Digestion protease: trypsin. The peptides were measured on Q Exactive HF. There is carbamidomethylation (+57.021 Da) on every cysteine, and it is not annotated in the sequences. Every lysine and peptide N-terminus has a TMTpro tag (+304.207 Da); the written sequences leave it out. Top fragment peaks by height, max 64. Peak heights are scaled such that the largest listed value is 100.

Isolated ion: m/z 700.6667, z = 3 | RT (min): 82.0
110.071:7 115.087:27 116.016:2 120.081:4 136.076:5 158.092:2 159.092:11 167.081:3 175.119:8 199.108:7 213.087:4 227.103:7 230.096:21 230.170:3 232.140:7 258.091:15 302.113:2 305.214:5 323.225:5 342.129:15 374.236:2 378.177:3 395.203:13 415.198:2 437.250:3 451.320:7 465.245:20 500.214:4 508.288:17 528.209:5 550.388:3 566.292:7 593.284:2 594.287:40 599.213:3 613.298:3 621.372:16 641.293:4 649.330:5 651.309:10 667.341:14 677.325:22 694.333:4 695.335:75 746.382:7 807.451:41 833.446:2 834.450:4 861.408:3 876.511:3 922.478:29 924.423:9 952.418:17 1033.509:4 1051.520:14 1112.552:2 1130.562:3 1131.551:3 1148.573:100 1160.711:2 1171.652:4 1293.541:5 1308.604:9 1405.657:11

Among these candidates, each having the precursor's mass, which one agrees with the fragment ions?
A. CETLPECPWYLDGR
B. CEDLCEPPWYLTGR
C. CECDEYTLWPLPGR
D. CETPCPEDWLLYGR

Candidate D: CETPCPEDWLLYGR. Matched ions (b and y): 6 for A, 4 for B, 4 for C and 16 for D.

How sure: near certain, 99%
Fragment annotation: imm Y 136.076; y1-NH3 158.092; imm W 159.092; y1 175.119; internal TP 199.108; internal PE 227.103; internal PC-CO 230.096; y2 232.140; internal PC 258.091; internal DW 302.113; cleaved tag 305.214; internal PED 342.129; y3-NH3 378.177; y3 395.203; internal DWL 415.198; a1 437.250; b1 465.245; y4 508.288; internal PEDW 528.209; a2 566.292; b2 594.287; internal PCPED 599.213; y5 621.372; internal PEDWL 641.293; a3 667.341; b3-H2O 677.325; y11-H2O 2+ 694.333; b3 695.335; y6 807.451; y7 922.478; a5 924.423; b5 952.418; y8-H2O 1033.509; y8 1051.520; y9-H2O 1130.562; y9-NH3 1131.551; y9 1148.573; b8 1293.541; y10 1308.604; y11 1405.657